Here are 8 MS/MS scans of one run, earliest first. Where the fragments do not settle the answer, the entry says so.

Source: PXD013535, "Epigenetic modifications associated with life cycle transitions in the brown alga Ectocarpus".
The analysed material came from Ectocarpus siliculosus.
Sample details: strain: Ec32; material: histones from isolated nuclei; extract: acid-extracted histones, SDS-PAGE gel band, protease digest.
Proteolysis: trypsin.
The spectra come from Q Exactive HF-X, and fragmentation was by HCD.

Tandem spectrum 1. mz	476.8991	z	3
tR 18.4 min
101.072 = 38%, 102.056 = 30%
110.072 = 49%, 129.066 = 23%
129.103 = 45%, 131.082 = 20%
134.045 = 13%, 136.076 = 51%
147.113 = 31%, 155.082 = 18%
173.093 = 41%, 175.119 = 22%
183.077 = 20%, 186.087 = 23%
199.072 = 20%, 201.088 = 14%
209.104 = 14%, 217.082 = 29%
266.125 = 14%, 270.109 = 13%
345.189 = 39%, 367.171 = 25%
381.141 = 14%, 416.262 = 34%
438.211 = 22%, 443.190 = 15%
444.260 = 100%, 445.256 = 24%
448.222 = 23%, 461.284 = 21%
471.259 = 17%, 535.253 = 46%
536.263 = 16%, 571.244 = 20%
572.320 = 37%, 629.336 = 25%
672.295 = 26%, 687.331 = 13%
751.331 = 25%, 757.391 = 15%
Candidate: RTSVQGQTGAHATD
Estimated confidence: near certain
Calculated monoisotopic mass: 1427.6753 Da; Error: +0.1 ppm; Backbone bonds with an ion: 8 of 13; Protein's organism: Ectocarpus siliculosus; Neutral mass: 1427.675 Da
Explained peaks: 101.072 is imm. Q; 110.072 is imm. H; 134.045 is y1; 217.082 is y2-18; 266.125 is int. GAH; 345.189 is b3; 367.171 is int. TGAH; 416.262 is a4; 443.190 is y4; 444.260 is b4; 571.244 is y6; 572.320 is b5; 629.336 is b6; 672.295 is y7; 757.391 is b7

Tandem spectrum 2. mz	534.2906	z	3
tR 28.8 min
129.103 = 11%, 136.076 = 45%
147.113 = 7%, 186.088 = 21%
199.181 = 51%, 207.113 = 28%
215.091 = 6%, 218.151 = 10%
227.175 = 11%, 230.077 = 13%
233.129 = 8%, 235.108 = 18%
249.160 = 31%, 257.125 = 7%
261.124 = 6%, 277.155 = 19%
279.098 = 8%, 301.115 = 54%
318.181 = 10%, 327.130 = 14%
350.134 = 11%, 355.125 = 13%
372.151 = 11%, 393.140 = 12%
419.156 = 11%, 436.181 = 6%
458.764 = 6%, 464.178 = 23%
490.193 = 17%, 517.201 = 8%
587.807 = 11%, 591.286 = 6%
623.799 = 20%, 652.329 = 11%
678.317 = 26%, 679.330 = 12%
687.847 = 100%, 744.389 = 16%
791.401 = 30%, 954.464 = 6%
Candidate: LIAEEEAK[Methyl]EEAARK
Estimated confidence: long shot
Other possibilities: LIAEEEAKEEAAR[Methyl]K [long shot]; LIAEEEAKE[Methyl]EAARK [long shot]; LIAEEEAKEE[Methyl]AARK [long shot]
Same sequence; the site is what is uncertain.
Neutral mass: 1599.850 Da
Explained peaks (best match): 129.103 is y1-18; 147.113 is y1; 199.181 is a2; 227.175 is b2; 458.764 is y8^2; 587.807 is y10^2; 652.329 is y11^2; 679.330 is y12-17^2; 687.847 is y12^2; 744.389 is y13^2

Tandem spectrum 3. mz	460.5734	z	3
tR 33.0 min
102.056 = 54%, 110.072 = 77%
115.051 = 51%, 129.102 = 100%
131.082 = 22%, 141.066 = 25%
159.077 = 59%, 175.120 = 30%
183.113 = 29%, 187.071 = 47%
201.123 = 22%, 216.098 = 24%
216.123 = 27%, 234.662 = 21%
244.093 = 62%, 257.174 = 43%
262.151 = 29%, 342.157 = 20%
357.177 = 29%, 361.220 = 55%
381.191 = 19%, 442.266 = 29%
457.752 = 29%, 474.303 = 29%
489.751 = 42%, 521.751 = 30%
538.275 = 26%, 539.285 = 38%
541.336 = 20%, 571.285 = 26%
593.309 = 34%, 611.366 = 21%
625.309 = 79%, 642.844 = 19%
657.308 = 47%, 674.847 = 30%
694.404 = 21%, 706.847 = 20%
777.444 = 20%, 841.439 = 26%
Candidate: no peptide assigned
Neutral mass: 1378.698 Da

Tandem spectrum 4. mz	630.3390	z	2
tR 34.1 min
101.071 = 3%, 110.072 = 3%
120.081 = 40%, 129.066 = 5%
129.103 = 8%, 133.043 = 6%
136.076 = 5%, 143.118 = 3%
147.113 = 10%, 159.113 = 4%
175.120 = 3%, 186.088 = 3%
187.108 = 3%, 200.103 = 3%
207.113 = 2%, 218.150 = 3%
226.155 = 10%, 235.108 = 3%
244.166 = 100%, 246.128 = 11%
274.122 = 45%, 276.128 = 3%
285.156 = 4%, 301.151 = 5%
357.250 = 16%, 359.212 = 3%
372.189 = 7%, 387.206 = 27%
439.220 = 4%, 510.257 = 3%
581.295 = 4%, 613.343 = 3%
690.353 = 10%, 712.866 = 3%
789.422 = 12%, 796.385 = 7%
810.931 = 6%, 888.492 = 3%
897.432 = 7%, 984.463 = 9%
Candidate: SVNAVVGATTANR
Estimated confidence: likely
Neutral mass: 1258.663 Da
Explained peaks: 159.113 is a2; 175.120 is y1; 187.108 is b2; 301.151 is b3; 372.189 is b4; 690.353 is y7; 789.422 is y8; 888.492 is y9

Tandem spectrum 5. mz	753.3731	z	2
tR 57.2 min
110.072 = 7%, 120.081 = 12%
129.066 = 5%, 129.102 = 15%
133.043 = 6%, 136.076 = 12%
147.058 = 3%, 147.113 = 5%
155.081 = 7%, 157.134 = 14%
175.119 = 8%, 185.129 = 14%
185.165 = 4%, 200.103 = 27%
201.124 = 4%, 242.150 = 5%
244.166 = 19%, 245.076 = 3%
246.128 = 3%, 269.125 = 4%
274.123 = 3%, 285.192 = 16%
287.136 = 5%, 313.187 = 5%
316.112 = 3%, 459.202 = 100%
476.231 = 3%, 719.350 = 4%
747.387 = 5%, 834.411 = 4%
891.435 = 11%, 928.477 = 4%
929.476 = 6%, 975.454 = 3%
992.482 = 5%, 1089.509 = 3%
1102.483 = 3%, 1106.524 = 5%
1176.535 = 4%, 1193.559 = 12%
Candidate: LAEDFGANVEVDPK at M+2
Estimated confidence: likely
Neutral mass: 1504.732 Da (M+2 peak)
Explained peaks: 120.081 is imm. F; 129.102 is y1-18; 147.113 is y1; 157.134 is a2; 185.129 is b2; 244.166 is y2; 928.477 is y9; 929.476 is y9 M+1

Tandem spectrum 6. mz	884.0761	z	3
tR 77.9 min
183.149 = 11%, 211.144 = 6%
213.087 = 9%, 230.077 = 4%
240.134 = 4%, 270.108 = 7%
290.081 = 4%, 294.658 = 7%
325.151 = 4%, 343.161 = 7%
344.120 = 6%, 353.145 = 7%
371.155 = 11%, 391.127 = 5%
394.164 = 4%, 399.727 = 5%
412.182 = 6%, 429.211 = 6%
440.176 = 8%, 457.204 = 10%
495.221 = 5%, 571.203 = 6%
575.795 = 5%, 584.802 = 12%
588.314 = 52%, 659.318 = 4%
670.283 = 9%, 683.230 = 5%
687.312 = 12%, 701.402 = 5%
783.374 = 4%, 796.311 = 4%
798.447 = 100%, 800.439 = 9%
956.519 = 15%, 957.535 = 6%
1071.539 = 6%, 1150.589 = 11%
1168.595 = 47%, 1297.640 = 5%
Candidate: GGDNIMVLC[Propionamide]DTYEPDGTPLPTNTR
Estimated confidence: long shot
Neutral mass: 2649.206 Da
Explained peaks: 183.149 is int. PL-28; 211.144 is int. PL; 213.087 is int. PD; 230.077 is b3; 270.108 is int. PDG; 290.081 is int. C[Propionamide]D; 294.658 is y5^2; 343.161 is int. DNI; 344.120 is b4; 371.155 is int. PDGT; 391.127 is int. C[Propionamide]DT; 394.164 is int. TYE; 399.727 is y7^2; 429.211 is a5; 440.176 is b5-17; 457.204 is b5; 575.795 is y11-18^2; 584.802 is y11^2; 588.314 is y5; 659.318 is a7; 670.283 is b7-17; 687.312 is b7; 783.374 is b8-17; 798.447 is y7; 956.519 is y9; 1071.539 is y10; 1150.589 is y11-18; 1168.595 is y11; 1297.640 is y12

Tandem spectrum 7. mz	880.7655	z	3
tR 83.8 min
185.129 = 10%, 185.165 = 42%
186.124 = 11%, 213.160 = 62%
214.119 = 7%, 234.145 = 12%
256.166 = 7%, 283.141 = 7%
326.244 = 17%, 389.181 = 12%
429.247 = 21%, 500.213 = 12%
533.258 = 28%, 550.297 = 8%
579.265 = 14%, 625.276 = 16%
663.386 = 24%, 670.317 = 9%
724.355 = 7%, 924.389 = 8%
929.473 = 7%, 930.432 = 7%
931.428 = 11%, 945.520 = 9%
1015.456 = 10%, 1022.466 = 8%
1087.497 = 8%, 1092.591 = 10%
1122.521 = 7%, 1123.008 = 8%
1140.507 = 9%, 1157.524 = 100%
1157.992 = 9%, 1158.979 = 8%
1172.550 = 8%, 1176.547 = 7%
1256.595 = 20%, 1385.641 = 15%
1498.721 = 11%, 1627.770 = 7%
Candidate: VLIAAEYN[Ammonia-loss]GVELEVPEFNHPSDSK
Estimated confidence: likely
Neutral mass: 2639.275 Da
Explained peaks: 185.129 is int. IA; 185.165 is a2; 213.160 is b2; 234.145 is y2; 256.166 is int. IAA; 326.244 is b3; 533.258 is y5; 579.265 is y10^2; 625.276 is int. PEFNH; 670.317 is y6; 931.428 is y8; 1022.466 is y18^2; 1122.521 is y20^2; 1140.507 is y10-17; 1157.524 is y10; 1256.595 is y11; 1385.641 is y12; 1498.721 is y13; 1627.770 is y14

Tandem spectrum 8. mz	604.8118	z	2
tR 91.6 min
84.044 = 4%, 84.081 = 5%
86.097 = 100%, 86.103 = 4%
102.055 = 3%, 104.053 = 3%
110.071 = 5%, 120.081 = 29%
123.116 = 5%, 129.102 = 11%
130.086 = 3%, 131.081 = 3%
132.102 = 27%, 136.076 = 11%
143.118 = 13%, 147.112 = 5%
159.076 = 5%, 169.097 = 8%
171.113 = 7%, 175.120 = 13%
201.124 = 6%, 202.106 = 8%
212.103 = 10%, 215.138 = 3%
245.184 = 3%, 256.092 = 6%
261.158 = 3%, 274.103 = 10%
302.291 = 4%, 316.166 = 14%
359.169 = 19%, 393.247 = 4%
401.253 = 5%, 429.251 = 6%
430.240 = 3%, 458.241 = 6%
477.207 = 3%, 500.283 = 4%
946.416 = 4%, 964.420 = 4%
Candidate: ASDLTSNFAGIL
Estimated confidence: toss-up
Neutral mass: 1207.609 Da
Explained peaks: 86.097 is imm. L/I; 120.081 is imm. F; 131.081 is a2; 132.102 is y1; 143.118 is int. GI-28; 159.076 is b2; 171.113 is int. GI; 215.138 is int. LT; 245.184 is y2; 256.092 is b3-18; 274.103 is b3; 946.416 is b10-18; 964.420 is b10